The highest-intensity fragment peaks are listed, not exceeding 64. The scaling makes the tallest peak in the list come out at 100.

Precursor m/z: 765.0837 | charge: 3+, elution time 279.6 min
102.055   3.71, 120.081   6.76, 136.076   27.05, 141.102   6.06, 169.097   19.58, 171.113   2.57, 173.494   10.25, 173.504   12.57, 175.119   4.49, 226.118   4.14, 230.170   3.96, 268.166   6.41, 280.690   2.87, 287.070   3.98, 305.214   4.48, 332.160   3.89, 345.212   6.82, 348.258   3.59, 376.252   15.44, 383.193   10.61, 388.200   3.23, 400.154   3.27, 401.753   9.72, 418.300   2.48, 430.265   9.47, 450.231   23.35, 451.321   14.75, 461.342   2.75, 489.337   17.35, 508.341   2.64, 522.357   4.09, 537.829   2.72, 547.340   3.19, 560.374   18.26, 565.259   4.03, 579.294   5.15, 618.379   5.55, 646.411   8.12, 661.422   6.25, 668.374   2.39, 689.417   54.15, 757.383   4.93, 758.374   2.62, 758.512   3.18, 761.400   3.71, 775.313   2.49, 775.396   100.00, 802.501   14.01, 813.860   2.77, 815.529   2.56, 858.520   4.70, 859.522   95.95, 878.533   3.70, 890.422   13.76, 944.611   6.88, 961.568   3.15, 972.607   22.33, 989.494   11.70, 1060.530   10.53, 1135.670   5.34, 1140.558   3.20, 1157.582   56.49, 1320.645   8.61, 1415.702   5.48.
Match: [+304.2071]-AIAELGIYPAVDPLDSTSR via the M+1 peak (90%)
PTMs: a TMTpro tag on the N-terminus
Chemical formula: C96[13C]7H167N23[15N]2O33
Theoretical neutral mass: 2291.2334 Da
Cleavages seen: 15 of 18
What each peak is: 102.055 imm E | 136.076 imm Y | 141.102 PA-CO internal | 169.097 PA internal | 171.113 LG internal | 175.119 y1 | 268.166 PAV internal | 305.214 tag ion | 332.160 YPA internal | 348.258 a1 | 376.252 b1 | 383.193 PAVD internal | 388.200 y7(2+) | 450.231 y4 | 461.342 a2 | 489.337 b2 | 560.374 b3 | 565.259 y5 | 579.294 y11(2+) | 661.422 a4 | 689.417 b4 | 757.383 y7-H2O | 758.374 y7-NH3 | 775.396 y7 | 802.501 b5 | 859.522 b6 | 890.422 y8 | 944.611 a7 | 972.607 b7 | 989.494 y9 | 1060.530 y10 | 1135.670 b8 | 1140.558 y11-NH3 | 1157.582 y11 | 1320.645 y12

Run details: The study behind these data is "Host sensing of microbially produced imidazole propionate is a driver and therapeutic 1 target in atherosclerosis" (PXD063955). Organism of origin: Mus musculus. Protein digestion was performed with trypsin. MS instrument: Orbitrap Fusion | fragmentation: HCD.